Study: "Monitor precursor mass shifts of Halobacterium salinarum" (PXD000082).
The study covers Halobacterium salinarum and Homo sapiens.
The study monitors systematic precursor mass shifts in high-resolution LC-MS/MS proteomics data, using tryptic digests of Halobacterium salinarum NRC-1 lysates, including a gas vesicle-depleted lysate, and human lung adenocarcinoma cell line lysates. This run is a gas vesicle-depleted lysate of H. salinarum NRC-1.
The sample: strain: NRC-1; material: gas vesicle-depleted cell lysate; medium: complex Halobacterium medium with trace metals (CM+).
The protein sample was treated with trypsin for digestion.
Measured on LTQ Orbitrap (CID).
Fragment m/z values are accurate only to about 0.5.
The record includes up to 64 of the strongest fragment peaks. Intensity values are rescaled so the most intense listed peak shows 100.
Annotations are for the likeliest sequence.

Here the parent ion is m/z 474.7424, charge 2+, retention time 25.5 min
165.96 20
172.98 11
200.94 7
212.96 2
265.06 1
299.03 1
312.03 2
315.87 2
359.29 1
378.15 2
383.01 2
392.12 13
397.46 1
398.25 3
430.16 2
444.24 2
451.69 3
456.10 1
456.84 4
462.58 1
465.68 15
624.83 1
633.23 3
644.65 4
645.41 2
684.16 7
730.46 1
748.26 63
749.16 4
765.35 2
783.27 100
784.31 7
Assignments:
mz,ion
165.96,y1
265.06,y2
633.23,y5
748.26,y6
200.94,b2
684.16,b6
783.27,b7
392.12,b7^2+
172.98,a2
465.68,precursor-18^2+
749.16,y6 iso1
784.31,b7 iso1
Putative peptide: SLDRPDVF
ID confidence: 0.98
Modifications: none; Molecular formula: C42H65N11O14; Theoretical neutral mass: 947.4712 Da; Error: -1.1 ppm; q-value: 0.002; Precursor neutral mass: 947.470 Da